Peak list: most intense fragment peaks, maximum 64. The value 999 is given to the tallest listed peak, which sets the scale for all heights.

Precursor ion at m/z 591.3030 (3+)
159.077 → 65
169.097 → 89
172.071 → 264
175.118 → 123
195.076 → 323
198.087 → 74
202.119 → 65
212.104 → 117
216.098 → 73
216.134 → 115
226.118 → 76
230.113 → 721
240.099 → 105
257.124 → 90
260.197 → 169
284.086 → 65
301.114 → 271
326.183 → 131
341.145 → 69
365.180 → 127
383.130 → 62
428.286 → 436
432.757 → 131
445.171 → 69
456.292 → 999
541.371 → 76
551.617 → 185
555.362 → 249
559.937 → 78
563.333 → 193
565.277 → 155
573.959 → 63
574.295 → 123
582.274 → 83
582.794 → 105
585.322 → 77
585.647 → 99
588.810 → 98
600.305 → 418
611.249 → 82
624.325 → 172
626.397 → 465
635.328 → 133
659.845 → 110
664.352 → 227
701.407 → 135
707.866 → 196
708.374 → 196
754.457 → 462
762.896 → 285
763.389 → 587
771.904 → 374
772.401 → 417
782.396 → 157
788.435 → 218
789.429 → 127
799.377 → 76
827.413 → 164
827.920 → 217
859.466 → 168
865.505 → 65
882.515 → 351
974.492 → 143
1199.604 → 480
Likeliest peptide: TQQSKPQDASC[+57.0215]LPALK
Probability correct: 99%
Competing matches: -
Chemical formula: C74H126N22O26S; Calculated mass: 1770.8934 Da; Error: -3.5 ppm; Explained intensity: 46%; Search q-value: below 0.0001; Residues whose order the peaks leave open: T1-Q2, P6-Q7, P13-A14, L15-K16
Fragment assignments:
202.119,a2
212.104,b2-H2O
230.113,b2
260.197,y2
341.145,b3-NH3
428.286,y4
541.371,y5
600.305,y11++
664.352,y12++
701.407,y6
707.866,y13++
708.374,y13++ M+1
762.896,y14-H2O++
763.389,y14-NH3++
771.904,y14++
772.401,y14++ M+1
788.435,y7
827.413,y15-NH3++
827.920,y15-NH3++ M+1
859.466,y8
974.492,y9
1199.604,y11

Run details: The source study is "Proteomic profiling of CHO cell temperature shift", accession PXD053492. This sample is of Cricetulus griseus origin. Experimental condition: strain: CHO-K1 (monoclonal antibody producing); material: cells; medium: SFM-II; treatment: 37 °C (no shift). The digest was prepared with trypsin. Acquisition details: instrument Orbitrap Eclipse, fragmentation HCD.